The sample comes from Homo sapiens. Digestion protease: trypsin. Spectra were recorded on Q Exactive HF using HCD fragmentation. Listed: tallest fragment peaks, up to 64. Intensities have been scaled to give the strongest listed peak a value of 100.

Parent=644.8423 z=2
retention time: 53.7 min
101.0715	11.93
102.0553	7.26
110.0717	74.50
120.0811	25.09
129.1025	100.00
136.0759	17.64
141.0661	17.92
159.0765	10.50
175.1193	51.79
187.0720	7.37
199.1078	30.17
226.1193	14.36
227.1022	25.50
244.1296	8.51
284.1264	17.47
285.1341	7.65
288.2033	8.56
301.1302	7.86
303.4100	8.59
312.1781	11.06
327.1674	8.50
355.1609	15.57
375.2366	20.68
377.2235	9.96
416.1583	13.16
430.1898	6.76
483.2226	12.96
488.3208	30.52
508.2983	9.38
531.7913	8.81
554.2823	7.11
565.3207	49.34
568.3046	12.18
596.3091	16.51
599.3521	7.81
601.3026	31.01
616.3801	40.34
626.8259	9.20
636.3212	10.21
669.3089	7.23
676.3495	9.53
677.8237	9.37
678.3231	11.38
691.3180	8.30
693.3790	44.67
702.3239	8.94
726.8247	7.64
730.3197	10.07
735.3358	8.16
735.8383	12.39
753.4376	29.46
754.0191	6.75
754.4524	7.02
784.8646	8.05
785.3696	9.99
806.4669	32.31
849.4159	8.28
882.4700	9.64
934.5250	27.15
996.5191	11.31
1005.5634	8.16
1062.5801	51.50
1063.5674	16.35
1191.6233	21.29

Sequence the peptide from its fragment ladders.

Converting the precursor at m/z 644.8423 (2+) to neutral mass gives 1287.670 Da.

y ladder, read from the C-terminal end, beginning with water plus a proton (19.018):
y1 175.1193: +156.1015 = R
y2 312.1781: +137.0588 = H
y4 508.2983: +196.1202 = possibly P + V (order not shown)
y5 565.3207: +57.0224 = G
y6 693.3790: +128.0583 = Q
y7 806.4669: +113.0879 = L/I
y8 934.5250: +128.0581 = Q
y9 1005.5634: +71.0384 = A
y10 1062.5801: +57.0167 = G
y11 1191.6233: +129.0432 = E
Between the last y ion and the whole peptide (MH+): 97.05 = P

Reading the b ions from the N-terminus, with a proton (1.007) as the start:
b2 227.1022: +226.0949 = possibly E + P (order not shown)
b3 284.1264: +57.0242 = G
b4 355.1609: +71.0345 = A
b5 483.2226: +128.0617 = Q
b6 596.3091: +113.0865 = L/I

Result: PEGAQLQG[gap 196.1202]HR, incomplete where a mass is shown. Each L may be isoleucine.

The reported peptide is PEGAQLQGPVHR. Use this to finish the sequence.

- PV: calculated 196.121, observed 196.1202
Peptide mass: 1287.668 Da (calculated).

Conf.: 0.99
Peak assignments:
101.0715	imm(Q)
102.0553	imm(E)
110.0717	imm(H)
159.0765	internal-EG-CO
175.1193	y1
187.0720	internal-EG
199.1078	a2
227.1022	b2
284.1264	b3
312.1781	y2
327.1674	a4
355.1609	b4
483.2226	b5
508.2983	y4
531.7913	y10²⁺
565.3207	y5
596.3091	b6
636.3212	p-NH3²⁺
676.3495	y6-NH3
693.3790	y6
806.4669	y7
934.5250	y8
1005.5634	y9
1062.5801	y10
1191.6233	y11